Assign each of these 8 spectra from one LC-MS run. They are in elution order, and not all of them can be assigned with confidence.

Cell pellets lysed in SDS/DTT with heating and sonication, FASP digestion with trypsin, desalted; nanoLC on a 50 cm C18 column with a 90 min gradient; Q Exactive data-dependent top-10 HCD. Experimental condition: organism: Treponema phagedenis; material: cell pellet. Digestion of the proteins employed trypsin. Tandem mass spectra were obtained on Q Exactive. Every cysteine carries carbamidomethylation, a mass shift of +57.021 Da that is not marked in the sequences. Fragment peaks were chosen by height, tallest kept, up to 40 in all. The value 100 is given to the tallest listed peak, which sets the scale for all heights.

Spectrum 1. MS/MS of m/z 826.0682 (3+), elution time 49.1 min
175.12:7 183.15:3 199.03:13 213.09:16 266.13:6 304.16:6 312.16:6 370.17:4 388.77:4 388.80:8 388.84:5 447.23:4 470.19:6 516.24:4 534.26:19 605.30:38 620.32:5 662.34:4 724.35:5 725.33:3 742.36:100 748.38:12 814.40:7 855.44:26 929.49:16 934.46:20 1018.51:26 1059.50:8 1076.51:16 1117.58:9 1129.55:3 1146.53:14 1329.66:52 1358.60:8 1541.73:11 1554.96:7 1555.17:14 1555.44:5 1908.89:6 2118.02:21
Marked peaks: 175.12 -> y1+, 447.23 -> y4+, 534.26 -> y5+, 605.30 -> y6+, 742.36 -> y7+, 855.44 -> y8+, 1018.51 -> y9+, 1117.58 -> y10+, 1329.66 -> y12+, 1541.73 -> y14+, 370.17 -> b4+, 620.32 -> b6+, 748.38 -> b7+, 934.46 -> b8+, 1146.53 -> b10+, 1358.60 -> b12+, 724.35 -> y7-H2O+, 725.33 -> y7-NH3+, 213.09 -> internal PD, 266.13 -> internal HQ, 312.16 -> internal PDV, 662.34 -> internal PIHQW
Match: ASNPIHQWPDPDVYIHASSGQR with an M+1 precursor
Probability: 99%
Explained intensity: 72%
Neutral mass: 2475.183 Da (M+1 peak)
Order not shown by the fragments: A1-P4, I5-H6, P9-D10, P11-D12, S19-Q21

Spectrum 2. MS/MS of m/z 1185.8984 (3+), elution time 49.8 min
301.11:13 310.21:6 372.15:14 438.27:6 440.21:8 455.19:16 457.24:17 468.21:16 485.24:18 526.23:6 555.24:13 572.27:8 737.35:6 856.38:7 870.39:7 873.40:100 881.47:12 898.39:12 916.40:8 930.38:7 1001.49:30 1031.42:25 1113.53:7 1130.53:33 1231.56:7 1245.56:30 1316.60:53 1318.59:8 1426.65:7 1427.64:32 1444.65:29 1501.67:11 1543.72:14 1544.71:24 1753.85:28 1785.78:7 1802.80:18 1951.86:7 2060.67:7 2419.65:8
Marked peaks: 873.40 -> y8+, 1001.49 -> y9+, 1130.53 -> y10+, 1245.56 -> y11+, 1316.60 -> y12+, 1444.65 -> y13+, 1543.72 -> y14+, 1753.85 -> y16+, 372.15 -> b4+, 485.24 -> b5+, 572.27 -> b6+, 1501.67 -> b15+, 1802.80 -> b18+, 856.38 -> y8-NH3+, 1426.65 -> y13-H2O+, 1427.64 -> y13-NH3+, 468.21 -> b5-NH3+, 555.24 -> b6-NH3+, 870.39 -> b9-NH3+, 1785.78 -> b18-NH3+, 457.24 -> a5+, 301.11 -> internal EGN, 310.21 -> internal PLV, 438.27 -> internal PLVQ, 455.19 -> internal PQND, 526.23 -> internal PQNDA
Match: AEGNLSSLN(+0.98)GNGKEEAETPLVQADEKPQNDASEI
Probability: 60%
Also possible: AEGNLSSLNGN(+0.98)GKEEAETPLVQADEKPQNDASEI 30%
From protein: ATP-dependent zinc metalloprotease FtsH (ftsH, A0A0B7GPU4)
Neutral mass: 3554.673 Da

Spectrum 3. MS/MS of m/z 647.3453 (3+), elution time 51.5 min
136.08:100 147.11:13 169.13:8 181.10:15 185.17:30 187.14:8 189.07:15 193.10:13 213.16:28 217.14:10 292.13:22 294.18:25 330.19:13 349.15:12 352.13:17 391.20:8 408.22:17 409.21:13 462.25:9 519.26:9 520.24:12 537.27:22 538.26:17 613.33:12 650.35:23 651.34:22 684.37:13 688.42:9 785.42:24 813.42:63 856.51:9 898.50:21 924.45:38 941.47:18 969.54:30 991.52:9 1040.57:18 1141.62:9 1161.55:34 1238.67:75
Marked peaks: 147.11 -> y1+, 613.33 -> y5+, 684.37 -> y6+, 785.42 -> y7+, 898.50 -> y8+, 969.54 -> y9+, 1040.57 -> y10+, 1141.62 -> y11+, 1238.67 -> y12+, 213.16 -> b2+, 185.17 -> a2+
Match: VLIMDEPTAALTAHEVTK with an M+1 precursor
Probability: 99%
Explained intensity: 32%
Neutral mass: 1939.014 Da (M+1 peak)
Order not shown by the fragments: V1-L2, I3-E6, H14-T17

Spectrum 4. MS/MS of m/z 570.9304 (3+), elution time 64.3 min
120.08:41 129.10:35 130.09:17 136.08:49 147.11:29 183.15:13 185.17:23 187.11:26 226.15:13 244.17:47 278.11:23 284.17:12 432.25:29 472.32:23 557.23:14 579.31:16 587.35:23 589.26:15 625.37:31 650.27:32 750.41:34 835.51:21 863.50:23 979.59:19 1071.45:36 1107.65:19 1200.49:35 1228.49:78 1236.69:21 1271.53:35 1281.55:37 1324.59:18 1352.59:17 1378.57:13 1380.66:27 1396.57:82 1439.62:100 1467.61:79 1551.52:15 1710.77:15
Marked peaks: 147.11 -> y1+, 244.17 -> y2+, 1380.66 -> y12+, 1228.49 -> b10+, 1396.57 -> b12+, 1467.61 -> b13+, 129.10 -> y1-H2O+, 130.09 -> y1-NH3+, 226.15 -> y2-H2O+, 1378.57 -> b12-H2O+, 1200.49 -> a10+, 1439.62 -> a13+, 1710.77 -> prec+, 579.31 -> internal PIEAPA, 120.08 -> imm F
Match: DSQMEFLPIEAPAPK with a calcium ion in place of two protons (+37.947 Da); the site is not settled
Probability: 35%
Also possible: PYASFYGETNHAEPK 10%
Another sequence also explains some of the peaks.
Neutral mass: 1709.769 Da

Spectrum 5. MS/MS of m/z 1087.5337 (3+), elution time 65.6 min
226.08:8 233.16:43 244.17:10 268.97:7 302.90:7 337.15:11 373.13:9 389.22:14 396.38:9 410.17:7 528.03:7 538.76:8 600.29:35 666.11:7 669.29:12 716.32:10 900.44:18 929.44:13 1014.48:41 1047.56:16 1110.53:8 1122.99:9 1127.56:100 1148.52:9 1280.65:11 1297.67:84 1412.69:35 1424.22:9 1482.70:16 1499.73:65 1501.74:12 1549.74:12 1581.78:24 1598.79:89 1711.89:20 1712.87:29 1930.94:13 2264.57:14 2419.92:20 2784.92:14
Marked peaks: 600.29 -> y5+, 900.44 -> y8+, 1014.48 -> y9+, 1127.56 -> y10+, 1297.67 -> y12+, 1412.69 -> y13+, 1499.73 -> y14+, 1598.79 -> y15+, 1711.89 -> y16+, 389.22 -> b3+, 1110.53 -> y10-NH3+, 1280.65 -> y12-NH3+, 1482.70 -> y14-NH3+, 1581.78 -> y15-NH3+, 716.32 -> b6-NH3+, 929.44 -> b8-NH3+, 233.16 -> a2+, 373.13 -> internal EAGD
Match: FIQNTENVEAGDMVIVSDGIINSNVMANHK with an M+1 precursor
Probability: 85%
Explained intensity: 72%
Neutral mass: 3259.579 Da (M+1 peak)
Order not shown by the fragments: F1-Q3, N4-V14, G19-I20, S23-V25, M26-K30

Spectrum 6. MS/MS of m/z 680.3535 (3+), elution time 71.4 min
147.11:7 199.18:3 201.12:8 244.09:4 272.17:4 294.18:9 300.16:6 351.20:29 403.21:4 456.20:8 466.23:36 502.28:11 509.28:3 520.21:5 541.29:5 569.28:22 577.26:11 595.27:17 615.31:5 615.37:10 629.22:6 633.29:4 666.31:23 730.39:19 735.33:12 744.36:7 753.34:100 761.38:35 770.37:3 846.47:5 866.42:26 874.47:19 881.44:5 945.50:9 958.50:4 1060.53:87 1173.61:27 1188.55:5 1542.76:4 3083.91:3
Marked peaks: 147.11 -> y1+, 294.18 -> y2+, 351.20 -> y3+, 466.23 -> y4+, 595.27 -> y5+, 666.31 -> y6+, 753.34 -> y7+, 866.42 -> y8+, 761.38 -> b6+, 874.47 -> b7+, 945.50 -> b8+, 1060.53 -> b9+, 1173.61 -> b10+, 577.26 -> y5-H2O+, 735.33 -> y7-H2O+, 615.31 -> b5-NH3+, 744.36 -> b6-NH3+, 846.47 -> a7+, 201.12 -> internal IS, 244.09 -> internal EN, 300.16 -> internal IAD, 520.21 -> internal FENE
Match: KLFENEIADLISAEN(+0.98)GFK
Probability: 99%
Explained intensity: 80%
Neutral mass: 2038.039 Da
Order not shown by the fragments: K1-E6

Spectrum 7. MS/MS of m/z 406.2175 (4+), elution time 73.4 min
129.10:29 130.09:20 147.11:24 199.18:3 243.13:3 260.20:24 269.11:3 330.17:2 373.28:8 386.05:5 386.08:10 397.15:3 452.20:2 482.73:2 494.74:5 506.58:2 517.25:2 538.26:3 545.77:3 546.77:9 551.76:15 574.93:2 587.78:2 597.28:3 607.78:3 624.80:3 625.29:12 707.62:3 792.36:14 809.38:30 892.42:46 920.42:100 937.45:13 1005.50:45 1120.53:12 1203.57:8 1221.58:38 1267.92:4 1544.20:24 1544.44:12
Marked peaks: 147.11 -> y1+, 260.20 -> y2+, 373.28 -> y3+, 792.36 -> b7+, 920.42 -> b8+, 1120.53 -> b10+, 130.09 -> y1-NH3+, 129.10 -> a2+, 892.42 -> a8+, 243.13 -> internal EI, 330.17 -> internal ISE
Match: GVNLLEQQISEIIK with a calcium ion in place of two protons (+37.947 Da) (unlocalised)
Probability: 40%
Neutral mass: 1620.841 Da

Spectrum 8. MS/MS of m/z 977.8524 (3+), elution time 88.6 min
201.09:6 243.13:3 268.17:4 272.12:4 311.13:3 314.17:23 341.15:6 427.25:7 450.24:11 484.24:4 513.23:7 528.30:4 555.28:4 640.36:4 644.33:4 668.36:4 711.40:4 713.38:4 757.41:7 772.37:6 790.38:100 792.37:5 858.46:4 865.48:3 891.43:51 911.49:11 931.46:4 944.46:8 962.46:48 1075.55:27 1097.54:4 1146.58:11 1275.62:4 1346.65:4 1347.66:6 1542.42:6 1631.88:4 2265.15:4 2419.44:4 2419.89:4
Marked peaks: 450.24 -> y4+, 314.17 -> b3+, 427.25 -> b4+, 528.30 -> b5+, 757.41 -> b8+, 858.46 -> b9+, 668.36 -> b7-H2O+, 911.49 -> b10-H2O+, 1097.54 -> b12-H2O+
Match: AIEITSAATAEGLQLVAEALATP(+15.99)GGETAMK with an M+1 precursor
Probability: 30%
Also possible: AIEITSAATAEGLQLVAEALATPGGETAM(+15.99)K with an M+1 precursor 30%
Too few site-determining ions to place the modification firmly.
Neutral mass: 2930.535 Da (M+1 peak)